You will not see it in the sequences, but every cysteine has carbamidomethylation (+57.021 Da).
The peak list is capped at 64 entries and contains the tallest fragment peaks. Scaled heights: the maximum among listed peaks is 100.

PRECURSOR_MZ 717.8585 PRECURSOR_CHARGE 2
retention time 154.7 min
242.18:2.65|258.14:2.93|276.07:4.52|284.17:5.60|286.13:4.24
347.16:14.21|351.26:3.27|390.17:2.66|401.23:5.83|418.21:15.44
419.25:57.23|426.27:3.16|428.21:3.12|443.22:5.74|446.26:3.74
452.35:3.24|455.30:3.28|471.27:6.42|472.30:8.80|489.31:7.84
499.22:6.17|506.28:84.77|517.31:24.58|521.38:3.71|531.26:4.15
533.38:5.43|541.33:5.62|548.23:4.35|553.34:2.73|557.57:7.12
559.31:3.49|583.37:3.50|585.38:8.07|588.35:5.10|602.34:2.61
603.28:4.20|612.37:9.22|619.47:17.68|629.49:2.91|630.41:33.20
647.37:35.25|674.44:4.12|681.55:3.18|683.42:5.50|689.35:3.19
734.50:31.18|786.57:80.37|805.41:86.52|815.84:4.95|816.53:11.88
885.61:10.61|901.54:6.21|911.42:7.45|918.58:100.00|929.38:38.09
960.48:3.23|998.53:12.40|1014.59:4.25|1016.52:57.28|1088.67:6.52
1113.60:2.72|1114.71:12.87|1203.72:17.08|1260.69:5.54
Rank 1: ACDAVIADLSPFR [0.99]
Mods: only the fixed ones | Molecular formula: C62H99N17O20S | Intensity explained: 68% | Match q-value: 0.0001 | Neutral mass: 1433.702 Da | Order not shown by the fragments: A1-C2
Assigned peaks: 347.16 b3, 390.17 a4, 418.21 b4, 419.25 y3, 499.22 b5-H2O, 506.28 y4, 517.31 b5, 612.37 b6-H2O, 619.47 y5, 630.41 b6, 683.42 b7-H2O, 734.50 y6, 805.41 y7, 816.53 b8, 911.42 b9-H2O, 918.58 y8, 929.38 b9, 998.53 b10-H2O, 1016.52 b10, 1088.67 y10, 1113.60 b11, 1203.72 y11, 1260.69 b12

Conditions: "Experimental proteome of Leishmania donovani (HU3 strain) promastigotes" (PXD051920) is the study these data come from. Derived from Leishmania donovani. The peptides come from proteins digested with trypsin. The experiment used LTQ Orbitrap Velos as its mass spectrometer. Fragment m/z values are accurate only to about 0.5.